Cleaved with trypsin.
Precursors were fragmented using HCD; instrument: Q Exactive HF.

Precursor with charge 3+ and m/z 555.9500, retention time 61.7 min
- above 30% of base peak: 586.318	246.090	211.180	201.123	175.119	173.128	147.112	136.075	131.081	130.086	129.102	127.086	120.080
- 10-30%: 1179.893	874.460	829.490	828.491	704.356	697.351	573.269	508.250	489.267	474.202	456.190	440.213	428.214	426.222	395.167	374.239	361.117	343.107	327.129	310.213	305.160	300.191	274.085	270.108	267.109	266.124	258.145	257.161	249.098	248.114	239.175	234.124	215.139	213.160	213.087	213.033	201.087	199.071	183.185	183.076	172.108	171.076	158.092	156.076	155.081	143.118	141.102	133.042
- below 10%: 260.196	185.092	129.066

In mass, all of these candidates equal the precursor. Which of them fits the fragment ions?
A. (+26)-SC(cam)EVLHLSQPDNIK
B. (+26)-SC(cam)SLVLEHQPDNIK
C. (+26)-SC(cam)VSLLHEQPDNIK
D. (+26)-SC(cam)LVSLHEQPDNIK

B: (+26)-SC(cam)SLVLEHQPDNIK. The b and y ions that match come to 6 for A, 10 for B, 7 for C and 7 for D.

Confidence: fairly confident
Peak labels:
m/z 129.10: y1-H2O
m/z 130.09: y1-NH3
m/z 133.04: C(cam) immonium
m/z 147.11: y1
m/z 246.09: a2
m/z 260.20: y2
m/z 274.09: b2
m/z 300.19: int(SLV)
m/z 327.13: int(PDN)
m/z 343.11: b3-H2O
m/z 361.12: b3
m/z 374.24: y3
m/z 395.17: int(EHQ)
m/z 426.22: y7(2+)
m/z 440.21: int(PDNI)
m/z 456.19: b4-H2O
m/z 474.20: b4
m/z 489.27: y4
m/z 508.25: int(LEHQ)
m/z 573.27: b5
m/z 586.32: y5
m/z 697.35: y6-NH3